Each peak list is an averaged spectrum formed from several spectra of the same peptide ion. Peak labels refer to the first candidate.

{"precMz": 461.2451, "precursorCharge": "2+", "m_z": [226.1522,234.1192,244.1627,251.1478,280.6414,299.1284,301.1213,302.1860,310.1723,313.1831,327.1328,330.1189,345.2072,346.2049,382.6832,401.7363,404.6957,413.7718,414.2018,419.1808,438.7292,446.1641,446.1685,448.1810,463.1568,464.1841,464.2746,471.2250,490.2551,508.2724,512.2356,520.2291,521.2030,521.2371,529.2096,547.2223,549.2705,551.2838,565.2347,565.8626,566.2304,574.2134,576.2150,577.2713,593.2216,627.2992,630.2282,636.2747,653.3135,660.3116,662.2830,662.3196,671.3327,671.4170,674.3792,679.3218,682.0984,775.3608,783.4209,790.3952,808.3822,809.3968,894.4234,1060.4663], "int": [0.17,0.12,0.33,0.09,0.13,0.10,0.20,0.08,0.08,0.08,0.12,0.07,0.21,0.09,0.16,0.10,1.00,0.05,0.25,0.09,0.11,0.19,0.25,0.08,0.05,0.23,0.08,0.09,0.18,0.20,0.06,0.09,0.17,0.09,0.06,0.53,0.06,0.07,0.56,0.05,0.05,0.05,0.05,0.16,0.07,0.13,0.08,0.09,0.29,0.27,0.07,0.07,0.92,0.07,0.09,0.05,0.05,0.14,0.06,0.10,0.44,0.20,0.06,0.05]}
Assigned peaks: 226.1522 y2-H2O, 244.1627 y2, 251.1478 b2, 301.1213 int(HY), 327.1328 int(YY), 345.2072 y3, 346.2049 y3 13C, 404.6957 y6++, 414.2018 b3, 464.1841 int(HYY), 490.2551 y4-H2O, 508.2724 y4, 549.2705 a4, 565.2347 int(HYYT), 566.2304 int(HYYT) 13C, 577.2713 b4, 653.3135 y5-H2O, 660.3116 b5-H2O, 671.3327 y5, 775.3608 b6, 790.3952 y6-H2O, 808.3822 y6, 809.3968 y6 13C
Proposed sequence: IHYYTPK, 99%
Modifications: none | Intensity explained: 61% | Order not shown by the fragments: none

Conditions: The biological source of the sample is Zea mays. Precursors were fragmented using CID.